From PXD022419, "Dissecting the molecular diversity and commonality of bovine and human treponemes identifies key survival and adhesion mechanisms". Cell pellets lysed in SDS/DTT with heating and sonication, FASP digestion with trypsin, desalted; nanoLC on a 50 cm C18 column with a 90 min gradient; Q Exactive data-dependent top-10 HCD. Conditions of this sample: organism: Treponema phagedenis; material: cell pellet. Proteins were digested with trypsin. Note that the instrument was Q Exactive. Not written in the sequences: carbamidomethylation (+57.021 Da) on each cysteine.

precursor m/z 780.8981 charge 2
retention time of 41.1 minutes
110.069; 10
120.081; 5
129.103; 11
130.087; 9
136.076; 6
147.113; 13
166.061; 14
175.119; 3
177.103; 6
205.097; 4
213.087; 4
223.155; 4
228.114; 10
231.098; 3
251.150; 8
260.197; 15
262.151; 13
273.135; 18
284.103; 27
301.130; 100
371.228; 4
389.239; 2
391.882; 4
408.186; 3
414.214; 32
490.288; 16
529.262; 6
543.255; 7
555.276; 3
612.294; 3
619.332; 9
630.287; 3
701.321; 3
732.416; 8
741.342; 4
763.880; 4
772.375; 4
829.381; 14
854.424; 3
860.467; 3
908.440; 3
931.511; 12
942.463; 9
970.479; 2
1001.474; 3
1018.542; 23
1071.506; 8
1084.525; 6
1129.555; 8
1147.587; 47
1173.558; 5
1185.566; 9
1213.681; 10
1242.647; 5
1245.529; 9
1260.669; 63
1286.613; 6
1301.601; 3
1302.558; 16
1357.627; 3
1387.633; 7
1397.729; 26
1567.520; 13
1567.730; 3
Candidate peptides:
1) YHLESAQLETEIK, 99%
Matched intensity: 70% | Backbone bonds with an ion: 12 of 12 | Protein: Chromosome partition protein Smc (smc, A0A0B7GWL8) | Protein positions: 672-684 | Observed mass: 1559.782 Da | Order not fixed by the main ion series: none
Assigned peaks: 301.130 -> b2, 1260.669 -> y11, 1147.587 -> y10, 414.214 -> b3, 1397.729 -> y12, 1018.542 -> y9, 273.135 -> a2, 490.288 -> y4, 260.197 -> y2, 829.381 -> b7, 147.113 -> y1, 931.511 -> y8, 129.103 -> y1-H2O, 110.069 -> imm. H, 619.332 -> y5, 942.463 -> b8, 130.087 -> y1-NH3, 732.416 -> y6, 1071.506 -> b9, 251.150 -> HL internal, 543.255 -> b4, 136.076 -> imm. Y, 1242.647 -> y11-H2O, 223.155 -> HL-CO internal, 772.375 -> p-NH3++, 371.228 -> y3-H2O, 213.087 -> ET-H2O internal, 1301.601 -> b11, 231.098 -> ET internal, 860.467 -> y7, 630.287 -> b5, 701.321 -> b6, 389.239 -> y3